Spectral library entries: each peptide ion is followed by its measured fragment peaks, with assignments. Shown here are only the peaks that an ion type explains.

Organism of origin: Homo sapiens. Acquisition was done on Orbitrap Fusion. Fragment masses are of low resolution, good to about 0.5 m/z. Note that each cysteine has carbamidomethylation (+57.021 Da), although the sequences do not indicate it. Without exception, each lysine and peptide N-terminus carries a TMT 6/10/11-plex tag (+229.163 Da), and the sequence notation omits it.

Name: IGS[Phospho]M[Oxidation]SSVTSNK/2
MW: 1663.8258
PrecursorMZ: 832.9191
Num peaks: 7
469.21 20 b3-H3PO4
490.26 5 y2
577.30 10 y3
678.35 20 y4
823.86 100 precursor-H2O++
1098.47 16 y8
1224.51 10 y10-H3PO4
Probability correct: 98%

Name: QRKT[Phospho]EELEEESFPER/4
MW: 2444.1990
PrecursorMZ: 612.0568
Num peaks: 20
175.10 12 y1
318.85 33 b4-H3PO4+++
401.13 22 y3
475.19 12 b7+++
477.85 4 b4-H3PO4++
528.65 16 b9-H3PO4+++
548.17 6 y4
561.28 8 b9+++
571.70 17 b10-H3PO4+++
587.59 100 precursor-H3PO4++++
600.58 8 b11-H3PO4+++
607.23 16 b6-H3PO4++
635.20 19 y5
655.70 7 b6++
764.21 12 y6
856.98 5 b10-H3PO4++
893.28 12 y7
940.36 5 b11-H2O++
1135.34 6 y9
1393.59 4 y11
Probability correct: 99%